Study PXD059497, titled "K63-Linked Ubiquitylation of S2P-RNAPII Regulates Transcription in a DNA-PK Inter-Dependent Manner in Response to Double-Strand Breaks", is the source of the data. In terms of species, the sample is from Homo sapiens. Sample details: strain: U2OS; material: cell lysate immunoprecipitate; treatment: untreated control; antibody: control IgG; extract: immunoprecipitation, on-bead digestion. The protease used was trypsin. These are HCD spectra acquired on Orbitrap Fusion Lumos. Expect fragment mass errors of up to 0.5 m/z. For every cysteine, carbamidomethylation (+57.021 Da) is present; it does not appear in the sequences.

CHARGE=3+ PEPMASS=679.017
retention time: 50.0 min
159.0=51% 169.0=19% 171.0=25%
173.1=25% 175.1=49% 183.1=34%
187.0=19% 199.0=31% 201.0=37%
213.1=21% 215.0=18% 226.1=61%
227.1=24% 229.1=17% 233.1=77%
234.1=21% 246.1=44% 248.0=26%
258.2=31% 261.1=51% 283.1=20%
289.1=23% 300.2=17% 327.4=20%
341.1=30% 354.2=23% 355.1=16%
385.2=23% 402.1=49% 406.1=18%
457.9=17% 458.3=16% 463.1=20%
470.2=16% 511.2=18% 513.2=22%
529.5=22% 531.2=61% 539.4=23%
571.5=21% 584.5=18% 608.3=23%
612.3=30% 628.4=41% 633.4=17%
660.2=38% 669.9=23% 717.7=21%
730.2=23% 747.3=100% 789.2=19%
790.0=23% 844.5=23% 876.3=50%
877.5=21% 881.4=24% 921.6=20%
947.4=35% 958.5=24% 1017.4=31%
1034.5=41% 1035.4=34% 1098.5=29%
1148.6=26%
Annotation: y1 175.1, y2 289.1, y3 402.1, y4 531.2, y5 660.2, y6 747.3, y7 876.3, y8 947.4, y9 1034.5, y15 2+ 844.5, b2 261.1, b4 463.1, b7 789.2, y3-NH3 385.2, y4-H2O 513.2, b11-H2O 2+ 571.5, a2 233.1, y7 isotope 877.5
Candidates:
1. FLSDPKTVLSAESEELNR [99%]
Molecular formula: C88H143N23O32 | Theoretical neutral mass: 2034.0269 Da | Cleavages seen: 13 of 17 | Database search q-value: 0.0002 | From protein: Mediator of RNA polymerase II transcription subunit 23 (MED23, Q9ULK4) | Taxon: Homo sapiens | Order not shown by the fragments: F1-L2, P5-T7, V8-L9